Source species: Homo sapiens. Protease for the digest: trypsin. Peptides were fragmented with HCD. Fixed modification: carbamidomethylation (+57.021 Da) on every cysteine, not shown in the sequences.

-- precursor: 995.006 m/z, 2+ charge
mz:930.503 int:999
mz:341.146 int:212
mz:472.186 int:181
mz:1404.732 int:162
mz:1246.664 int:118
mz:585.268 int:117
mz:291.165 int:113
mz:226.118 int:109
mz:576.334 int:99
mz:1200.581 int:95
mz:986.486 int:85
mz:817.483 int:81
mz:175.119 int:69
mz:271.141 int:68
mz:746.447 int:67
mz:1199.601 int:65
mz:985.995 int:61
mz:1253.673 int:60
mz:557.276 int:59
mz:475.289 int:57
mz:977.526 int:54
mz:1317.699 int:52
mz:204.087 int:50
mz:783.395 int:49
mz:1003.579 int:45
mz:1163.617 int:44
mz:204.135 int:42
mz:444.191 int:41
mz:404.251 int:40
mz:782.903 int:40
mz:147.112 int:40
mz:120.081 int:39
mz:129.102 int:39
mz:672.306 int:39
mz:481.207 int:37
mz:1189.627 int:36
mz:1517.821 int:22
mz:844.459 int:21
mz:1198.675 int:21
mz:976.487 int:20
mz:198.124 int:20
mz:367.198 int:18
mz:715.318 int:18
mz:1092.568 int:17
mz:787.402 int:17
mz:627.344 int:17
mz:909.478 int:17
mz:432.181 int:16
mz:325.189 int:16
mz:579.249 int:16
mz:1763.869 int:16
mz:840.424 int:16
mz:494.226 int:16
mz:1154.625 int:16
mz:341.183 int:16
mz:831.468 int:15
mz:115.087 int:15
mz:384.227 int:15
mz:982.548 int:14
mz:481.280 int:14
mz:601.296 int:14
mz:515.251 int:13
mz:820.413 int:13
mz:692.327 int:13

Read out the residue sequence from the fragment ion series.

For the precursor at m/z 995.006 in charge state 2+, the neutral mass is 1987.997 Da.

y ladder, starting at 19.018 for water plus a proton, read from the C-terminus:
y1 147.112: +128.094 = K
y2 204.135: +57.023 = G
y3 291.165: +87.030 = S
y4 404.251: +113.086 = L/I
y5 475.289: +71.038 = A
y6 576.334: +101.045 = T
y8 746.447: +170.113 = perhaps A + V, or G + L/I (order unknown)
y9 817.483: +71.036 = A
y ion 1003.579: +186.096 = perhaps W, or S + V (order unknown)
y ion 1189.627: +186.048 = perhaps A + D, or E + G (order unknown)
y ion 1246.664: +57.037 = G
y ion 1317.699: +71.035 = A
y ion 1404.732: +87.033 = S
y ion 1517.821: +113.089 = L/I
y ion 1763.869: +246.048 = perhaps D + M (order unknown)
Between the last y ion and the whole peptide (MH+): 225.14 = perhaps K + P (order unknown)

b-ion series, N-terminus onward, starting at 1.007 (a proton):
b2 226.118: +225.111 = perhaps P + Q (order unknown)
b3 341.146: +115.028 = D
b4 472.186: +131.040 = M
b5 585.268: +113.082 = L/I
b6 672.306: +87.038 = S

The steps fix [225.111 Da]DMLSAG[186.048 Da][186.096 Da]A[170.113 Da]TALSGK, where a mass stands for residues that they leave open. Read L as L or I.

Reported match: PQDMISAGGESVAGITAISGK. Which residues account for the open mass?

225.111 Da is PQ, whose residues add up to 225.111.
186.048 Da is GE, whose residues add up to 186.064.
186.096 Da is SV, whose residues add up to 186.100.
170.113 Da is GI, whose residues add up to 170.106.
The peptide's calculated mass is 1987.988 Da.

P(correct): 99%
Fragment annotation: 147.11 is y1, 204.14 is y2, 291.17 is y3, 404.25 is y4, 475.29 is y5, 576.33 is y6, 746.45 is y8, 817.48 is y9, 1003.58 is y11, 1189.63 is y13, 1246.66 is y14, 1317.70 is y15, 1404.73 is y16, 1517.82 is y17, 1763.87 is y19, 226.12 is b2, 341.15 is b3, 472.19 is b4, 585.27 is b5, 672.31 is b6, 129.10 is y1-H2O, 198.12 is a2, 444.19 is a4, 557.28 is a5, 986.00 is parent-H2O++, 986.49 is parent-NH3++